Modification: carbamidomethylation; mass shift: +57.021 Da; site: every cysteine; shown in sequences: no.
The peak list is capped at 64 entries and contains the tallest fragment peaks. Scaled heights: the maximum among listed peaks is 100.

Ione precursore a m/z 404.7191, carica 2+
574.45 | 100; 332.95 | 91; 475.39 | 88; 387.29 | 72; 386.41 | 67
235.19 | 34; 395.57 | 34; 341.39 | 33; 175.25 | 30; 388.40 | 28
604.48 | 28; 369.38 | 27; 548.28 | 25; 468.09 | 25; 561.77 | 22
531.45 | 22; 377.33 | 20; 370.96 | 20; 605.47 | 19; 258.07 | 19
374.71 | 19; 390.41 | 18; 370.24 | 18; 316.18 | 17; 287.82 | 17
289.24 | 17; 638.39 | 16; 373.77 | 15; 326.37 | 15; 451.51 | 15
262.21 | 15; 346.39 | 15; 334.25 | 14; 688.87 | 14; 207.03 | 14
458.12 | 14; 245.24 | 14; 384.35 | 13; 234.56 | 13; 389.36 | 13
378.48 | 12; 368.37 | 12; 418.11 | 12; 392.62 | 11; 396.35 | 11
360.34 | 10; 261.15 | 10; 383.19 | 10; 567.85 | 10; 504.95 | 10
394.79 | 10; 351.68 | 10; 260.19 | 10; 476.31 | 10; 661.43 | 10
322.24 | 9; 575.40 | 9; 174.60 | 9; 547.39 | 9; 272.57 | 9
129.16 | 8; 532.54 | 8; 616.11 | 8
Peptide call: FSVAAASR
Reliability: confident, 98%
Runners-up: n/a
Theoretical neutral mass: 807.4239 Da
Mass error: -0.3 ppm
Cleavages seen: 5 of 7
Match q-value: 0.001
Neutral mass: 807.424 Da
Labelled peaks:
175.25  y1
235.19  b2
245.24  y2-NH3
262.21  y2
316.18  b3-H2O or y3-NH3
334.25  b3
387.29  b4-H2O or y4-NH3
395.57  parent-H2O^2
475.39  y5
547.39  b6
574.45  y6
575.40  y6 13C
661.43  y7

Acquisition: This sample is of Oryza sativa origin. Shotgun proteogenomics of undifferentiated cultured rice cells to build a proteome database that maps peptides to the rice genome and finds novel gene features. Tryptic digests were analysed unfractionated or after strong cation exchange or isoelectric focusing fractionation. Experimental condition: material: undifferentiated cultured cells; extract: tryptic digest. The proteins underwent trypsin digestion. Analysis was carried out on LTQ Orbitrap. Fragments were measured at unit resolution, so match them within 0.5 m/z.